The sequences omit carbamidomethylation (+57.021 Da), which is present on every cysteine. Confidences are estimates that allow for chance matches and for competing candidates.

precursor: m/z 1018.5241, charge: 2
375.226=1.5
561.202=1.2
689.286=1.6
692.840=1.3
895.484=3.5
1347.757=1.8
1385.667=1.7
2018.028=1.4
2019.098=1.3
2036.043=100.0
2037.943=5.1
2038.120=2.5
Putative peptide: MDEGQKPSTGQLIYLIDK
P(correct): 90%
Runners-up: none in contention
Modifications: none
Formula: C89H146N22O30S
Cleavages seen: 5 of 17
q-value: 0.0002
Protein's organism: Chryseobacterium nematophagum
Stretches of unproven order: M1-D2, E3-Q5, P7-I13, Y14-L15, I16-K18
Assigned peaks:
375.226  y3
1347.757  y12
895.484  y16++
561.202  b5
689.286  b6
1385.667  b13
2036.043  precursor

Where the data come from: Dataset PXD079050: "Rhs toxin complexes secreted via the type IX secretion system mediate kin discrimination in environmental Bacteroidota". Biological source: Chryseobacterium nematophagum. Conditions of this sample: material: culture supernatant (secreted proteins); time: overnight culture; extract: TCA precipitation. Enzyme used for proteolysis: trypsin. Note that the instrument was timsTOF HT.